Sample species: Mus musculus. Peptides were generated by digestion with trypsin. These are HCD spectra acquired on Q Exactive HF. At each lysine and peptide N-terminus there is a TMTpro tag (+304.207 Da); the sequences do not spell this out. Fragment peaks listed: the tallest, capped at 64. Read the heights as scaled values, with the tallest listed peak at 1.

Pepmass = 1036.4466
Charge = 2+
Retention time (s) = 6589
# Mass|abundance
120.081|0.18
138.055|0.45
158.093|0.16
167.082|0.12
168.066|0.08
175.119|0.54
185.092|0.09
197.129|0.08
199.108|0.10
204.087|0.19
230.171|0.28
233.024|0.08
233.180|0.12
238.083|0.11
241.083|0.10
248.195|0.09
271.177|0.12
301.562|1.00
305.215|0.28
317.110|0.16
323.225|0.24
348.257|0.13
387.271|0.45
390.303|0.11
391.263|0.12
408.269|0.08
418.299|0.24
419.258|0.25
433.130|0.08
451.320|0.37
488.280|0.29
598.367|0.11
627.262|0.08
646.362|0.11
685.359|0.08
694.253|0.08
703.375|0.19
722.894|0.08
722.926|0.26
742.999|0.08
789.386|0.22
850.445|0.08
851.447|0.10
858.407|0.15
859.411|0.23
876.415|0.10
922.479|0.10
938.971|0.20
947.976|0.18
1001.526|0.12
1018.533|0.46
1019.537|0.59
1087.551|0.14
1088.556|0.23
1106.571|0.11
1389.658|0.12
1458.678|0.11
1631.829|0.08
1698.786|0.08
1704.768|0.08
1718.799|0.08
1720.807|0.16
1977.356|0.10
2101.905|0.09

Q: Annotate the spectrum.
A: y1 175.119, y3 387.271, y6 703.375, y7 850.445, y9 1018.533, b1 419.258, y1-NH3 158.093, y2-NH3 271.177, y6-H2O 685.359, y10-H3PO4 1087.551, b2-H3PO4 488.280, b4-H3PO4 789.386, a1 391.263, SND internal 317.110, imm. F 120.081, tag ion 305.215

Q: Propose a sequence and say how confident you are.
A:
1. NS(ph)WDS(ph)PAFSNDVIR [0.99]

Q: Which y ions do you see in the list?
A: y1, y3, y6, y7 and y9.

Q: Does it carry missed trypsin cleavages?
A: No.

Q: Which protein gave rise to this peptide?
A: IQ motif and SEC7 domain-containing protein 1 (Iqsec1, Q8R0S2), residues 509 to 522.